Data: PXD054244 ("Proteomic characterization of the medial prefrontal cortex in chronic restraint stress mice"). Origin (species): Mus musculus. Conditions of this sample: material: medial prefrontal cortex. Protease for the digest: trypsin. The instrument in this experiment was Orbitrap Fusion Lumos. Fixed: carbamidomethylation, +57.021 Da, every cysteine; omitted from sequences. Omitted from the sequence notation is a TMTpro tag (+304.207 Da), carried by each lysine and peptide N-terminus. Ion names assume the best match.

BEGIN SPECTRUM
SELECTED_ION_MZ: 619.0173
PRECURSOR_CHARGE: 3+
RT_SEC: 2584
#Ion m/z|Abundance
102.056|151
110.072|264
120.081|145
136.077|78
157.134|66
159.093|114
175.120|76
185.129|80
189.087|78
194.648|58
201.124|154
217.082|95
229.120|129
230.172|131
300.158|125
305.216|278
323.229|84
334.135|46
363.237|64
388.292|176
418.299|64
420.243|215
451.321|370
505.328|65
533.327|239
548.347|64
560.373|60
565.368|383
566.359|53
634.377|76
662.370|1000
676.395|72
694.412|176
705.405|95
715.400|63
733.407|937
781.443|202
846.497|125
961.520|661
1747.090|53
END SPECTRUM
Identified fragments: imm(E) = 102.056, internal AL-CO = 157.134, internal AL = 185.129, internal SE-CO = 189.087, internal LS = 201.124, internal SE = 217.082, internal LD = 229.120, internal ALD = 300.158, cleaved tag = 305.216, b1 = 420.243, y1 = 451.321, a2 = 505.328, b2 = 533.327, y2 = 565.368, a3 = 634.377, b3 = 662.370, y3-H2O = 676.395, y3 = 694.412, b4-H2O = 715.400, b4 = 733.407, y4 = 781.443, b5 = 846.497, b6 = 961.520
Proposed sequence: DLEALDLSENK
Confidence in the match: secure, 99%
Modified residues: only the fixed ones | Molecular formula: C68[13C]14H137N15[15N]4O28 | Calculated monoisotopic mass: 1854.0232 Da | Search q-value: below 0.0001 | From protein: Tubulin-specific chaperone E (Tbce, Q8CIV8) | Position in protein: 180-190 | Species: Mus musculus | Precursor neutral mass: 1854.030 Da | Order not shown by the fragments: none